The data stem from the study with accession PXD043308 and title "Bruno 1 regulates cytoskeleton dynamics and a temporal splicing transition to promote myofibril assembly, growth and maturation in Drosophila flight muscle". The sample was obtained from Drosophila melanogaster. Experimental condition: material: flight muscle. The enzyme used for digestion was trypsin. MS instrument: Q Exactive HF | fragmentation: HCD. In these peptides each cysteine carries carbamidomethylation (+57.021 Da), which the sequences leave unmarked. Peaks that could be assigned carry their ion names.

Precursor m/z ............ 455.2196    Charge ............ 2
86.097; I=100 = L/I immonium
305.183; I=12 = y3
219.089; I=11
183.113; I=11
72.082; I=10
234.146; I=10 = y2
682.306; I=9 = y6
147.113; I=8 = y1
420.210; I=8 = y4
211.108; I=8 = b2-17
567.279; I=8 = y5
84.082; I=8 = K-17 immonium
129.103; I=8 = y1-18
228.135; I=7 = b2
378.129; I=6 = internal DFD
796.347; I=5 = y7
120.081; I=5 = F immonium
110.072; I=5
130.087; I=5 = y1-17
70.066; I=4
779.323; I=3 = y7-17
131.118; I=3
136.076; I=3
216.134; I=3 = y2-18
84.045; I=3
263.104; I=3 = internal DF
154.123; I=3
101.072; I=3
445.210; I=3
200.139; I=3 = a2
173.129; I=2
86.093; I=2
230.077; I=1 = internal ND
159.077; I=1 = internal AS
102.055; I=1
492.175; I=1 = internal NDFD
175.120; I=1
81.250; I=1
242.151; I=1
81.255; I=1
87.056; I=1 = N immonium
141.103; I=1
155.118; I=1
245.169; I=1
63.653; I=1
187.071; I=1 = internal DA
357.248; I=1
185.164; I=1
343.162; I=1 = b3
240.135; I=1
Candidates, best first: {"LNDFDASK": 0.99}
Molecular formula: C39H60N10O15 | Monoisotopic mass: 908.4240 Da | Matched intensity: 75% | Observed mass: 908.425 Da | Order not fixed by the main ion series: none